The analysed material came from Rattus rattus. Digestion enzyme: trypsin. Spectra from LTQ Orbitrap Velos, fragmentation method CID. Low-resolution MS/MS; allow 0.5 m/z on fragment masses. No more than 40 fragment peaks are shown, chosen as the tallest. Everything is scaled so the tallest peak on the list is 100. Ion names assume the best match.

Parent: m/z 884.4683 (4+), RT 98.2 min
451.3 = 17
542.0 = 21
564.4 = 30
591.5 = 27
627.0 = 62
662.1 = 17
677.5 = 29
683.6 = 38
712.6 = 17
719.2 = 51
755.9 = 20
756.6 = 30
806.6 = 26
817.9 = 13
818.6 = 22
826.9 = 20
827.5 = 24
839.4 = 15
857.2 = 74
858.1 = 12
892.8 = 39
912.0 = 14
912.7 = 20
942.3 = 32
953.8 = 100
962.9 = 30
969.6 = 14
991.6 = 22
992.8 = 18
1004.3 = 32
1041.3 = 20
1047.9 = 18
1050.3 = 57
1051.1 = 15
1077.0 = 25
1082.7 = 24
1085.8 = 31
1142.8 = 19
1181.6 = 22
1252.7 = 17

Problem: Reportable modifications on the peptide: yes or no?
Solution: Yes, this peptide carries an iTRAQ 8-plex tag on the N-terminus, oxidation on M4 and an iTRAQ 8-plex tag on K26.

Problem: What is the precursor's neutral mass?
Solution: 3533.844 Da; that is (m/z − 1.00728) times 4.

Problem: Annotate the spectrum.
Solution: y1 +K[iTRAQ8plex] (451.3), y9++ (712.6), y11++ +TS (806.6), y12++ +T (857.2), y13++ +A (892.8), y14++ +V (942.3), y16++ +DT (1050.3), y17++ +A (1085.8), b5 (969.6), b6 +L (1082.7), b6++ (542.0), b7 +V (1181.6), b7++ (591.5), b8 +A (1252.7), b8++ (627.0), b9++ +L (683.6), b14++ (912.0), b15++ +T (962.9), y16-H2O++ (1041.3), b15-H2O++ (953.8), b16-H2O++ (1004.3), y8++ or y15+++ (662.1), y10++ or y18-H2O+++ (755.9), y20+++ or y4-H2O (818.6)

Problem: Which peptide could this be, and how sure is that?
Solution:
- [iTRAQ8plex]-LEQM[Oxidation]FLVALADTVATTSTELDENRDK[iTRAQ8plex] (99%)

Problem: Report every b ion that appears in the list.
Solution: b5, b6, b7, b8, b9, b14 and b15.

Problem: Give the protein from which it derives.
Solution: Dmx-like 2 (Dmxl2, F1M3W5, Rattus norvegicus), residues 1530 to 1555.

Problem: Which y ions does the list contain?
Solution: y1, y9, y11, y12, y13, y14, y16 and y17.